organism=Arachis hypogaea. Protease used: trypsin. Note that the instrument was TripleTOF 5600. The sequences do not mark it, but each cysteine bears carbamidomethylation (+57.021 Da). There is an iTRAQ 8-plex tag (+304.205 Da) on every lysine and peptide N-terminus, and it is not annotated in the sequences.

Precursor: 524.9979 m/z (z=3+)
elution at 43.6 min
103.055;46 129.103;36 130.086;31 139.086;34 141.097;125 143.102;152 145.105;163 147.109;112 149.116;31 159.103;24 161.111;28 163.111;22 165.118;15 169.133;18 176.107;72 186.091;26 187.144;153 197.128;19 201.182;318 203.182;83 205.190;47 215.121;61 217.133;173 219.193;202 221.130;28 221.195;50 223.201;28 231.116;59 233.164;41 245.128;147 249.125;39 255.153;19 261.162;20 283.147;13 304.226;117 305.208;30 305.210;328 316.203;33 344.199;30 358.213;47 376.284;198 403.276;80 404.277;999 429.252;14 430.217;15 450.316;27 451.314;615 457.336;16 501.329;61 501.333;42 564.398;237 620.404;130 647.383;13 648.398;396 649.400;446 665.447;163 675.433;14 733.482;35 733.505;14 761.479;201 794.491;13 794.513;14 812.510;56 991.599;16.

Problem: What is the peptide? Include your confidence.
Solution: VPFLFTIK
Match probability: 99%

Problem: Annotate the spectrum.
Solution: int. PF-CO 217.13; int. PF 245.13; whole tag 305.21; a1 376.28; b1 404.28; y1 451.31; b2 501.33; y2 564.40; a3 620.40; b3 648.40; y3 665.45; a4 733.48; b4 761.48; y4 812.51

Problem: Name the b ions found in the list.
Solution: b1, b2, b3 and b4.

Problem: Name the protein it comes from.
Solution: 33 kDa subunit of oxygen evolving system of photosystem II (Ahy_A07g031238, A0A445C3D7), residues 412 to 419 (not unique: other genes encoding it, 3).